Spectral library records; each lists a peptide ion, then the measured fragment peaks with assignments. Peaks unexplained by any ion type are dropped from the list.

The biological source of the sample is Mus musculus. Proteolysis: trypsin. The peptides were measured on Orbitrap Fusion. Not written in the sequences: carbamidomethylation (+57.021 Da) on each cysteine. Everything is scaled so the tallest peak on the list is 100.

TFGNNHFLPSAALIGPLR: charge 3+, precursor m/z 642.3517
1257.600 18.5 = b12
1186.550 7.8 = b11
994.602 39.4 = y10
931.438 34.8 = b8
897.550 20.4 = y9
818.358 15.6 = b7
810.521 14.4 = y8
739.480 25.2 = y7
668.447 31.3 = y6
555.362 87.9 = y5
445.247 8.6 = int FLPS
442.277 100.0 = y4
425.250 11.9 = y4-NH3
385.257 20.7 = y3
368.227 8.7 = y3-NH3
327.166 8.1 = int PSAA
249.124 10.5 = b2
221.129 36.4 = a2
185.129 35.1 = int AL
175.119 17.4 = y1
157.134 32.6 = int AL-CO
120.081 21.0 = immonium F
P(correct): 99%

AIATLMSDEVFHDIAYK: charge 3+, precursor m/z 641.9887
1454.636 6.8 = y12
1324.624 25.4 = y11 13C
1323.630 16.3 = y11
1237.602 9.6 = y10 13C
1236.599 8.2 = y10
1121.553 7.5 = y9
992.520 8.0 = y8
893.451 23.8 = y7
746.386 16.8 = y6
728.337 24.2 = y12²⁺ 13C
727.836 14.5 = y12²⁺
662.816 14.2 = y11²⁺ 13C
662.312 12.2 = y11²⁺
609.327 10.6 = y5
494.301 8.5 = y4
381.210 9.3 = y3
339.202 7.1 = b4-H2O
310.176 14.8 = y2
286.175 8.0 = int IAT
268.165 32.6 = int IAT-H2O
215.139 10.8 = int TL
187.144 15.8 = int TL-CO
185.129 45.6 = b2
173.093 7.4 = int AT
157.134 100.0 = a2
147.113 15.1 = y1
136.076 10.3 = immonium Y
130.086 8.2 = y1-NH3
129.102 8.9 = y1-H2O
120.081 13.5 = immonium F
P(correct): 98%